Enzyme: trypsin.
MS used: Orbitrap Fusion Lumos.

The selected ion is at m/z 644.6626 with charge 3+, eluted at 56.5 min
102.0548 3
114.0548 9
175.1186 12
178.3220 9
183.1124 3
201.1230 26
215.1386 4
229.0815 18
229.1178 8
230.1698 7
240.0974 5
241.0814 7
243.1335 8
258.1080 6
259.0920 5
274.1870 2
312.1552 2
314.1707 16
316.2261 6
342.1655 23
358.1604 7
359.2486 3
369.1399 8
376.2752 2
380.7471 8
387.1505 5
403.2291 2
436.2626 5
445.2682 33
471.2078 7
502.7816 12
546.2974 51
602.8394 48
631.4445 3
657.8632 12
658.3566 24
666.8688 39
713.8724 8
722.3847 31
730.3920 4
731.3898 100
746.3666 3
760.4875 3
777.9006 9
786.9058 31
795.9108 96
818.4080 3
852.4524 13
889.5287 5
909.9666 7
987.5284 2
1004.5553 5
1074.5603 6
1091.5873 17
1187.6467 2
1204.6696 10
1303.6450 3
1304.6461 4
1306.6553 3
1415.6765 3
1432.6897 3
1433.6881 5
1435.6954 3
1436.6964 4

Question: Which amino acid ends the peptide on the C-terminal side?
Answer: R, arginine.

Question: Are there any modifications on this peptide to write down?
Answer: Affirmative: acetylation on the N-terminus and a TMT 6/10/11-plex tag on K12.

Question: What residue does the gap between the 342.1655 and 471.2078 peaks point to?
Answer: The difference is 129.0423, which corresponds to glutamate (E), residue mass 129.0426.

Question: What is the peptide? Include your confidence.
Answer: (+42.01)-ADLEEQLSDEEK(+229.16)VR
Confidence: 99%

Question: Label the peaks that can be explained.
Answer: 102.0548 is Imm-E, 114.0548 is b1, 175.1186 is y1, 183.1124 is int. LS-H2O, 201.1230 is int. LS, 215.1386 is int. LE-CO, 229.0815 is b2, 229.1178 is int. DL, 230.1698 is cleaved tag, 240.0974 is int. EQ-H2O, 241.0814 is int. EE-H2O, 243.1335 is int. LE, 258.1080 is int. EQ, 259.0920 is int. EE, 274.1870 is y2, 314.1707 is a3, 316.2261 is y3++, 342.1655 is b3, 358.1604 is int. DLE, 369.1399 is int. EEQ-H2O, 380.7471 is y4++, 387.1505 is int. EEQ, 436.2626 is y5-H2O++, 445.2682 is y5++, 471.2078 is b4, 502.7816 is y6++, 546.2974 is y7++, 602.8394 is y8++, 631.4445 is y3, 657.8632 is y9-H2O++, 658.3566 is y9-NH3++, 666.8688 is y9++, 722.3847 is y10-H2O++, 731.3898 is y10++, 760.4875 is y4, 786.9058 is y11-H2O++, 795.9108 is y11++, 852.4524 is y12++, 889.5287 is y5, 909.9666 is y13++, 987.5284 is y6-NH3, 1004.5553 is y6, 1074.5603 is y7-NH3, 1091.5873 is y7, 1187.6467 is y8-NH3, 1204.6696 is y8

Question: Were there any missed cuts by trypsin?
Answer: 1 found, after K12.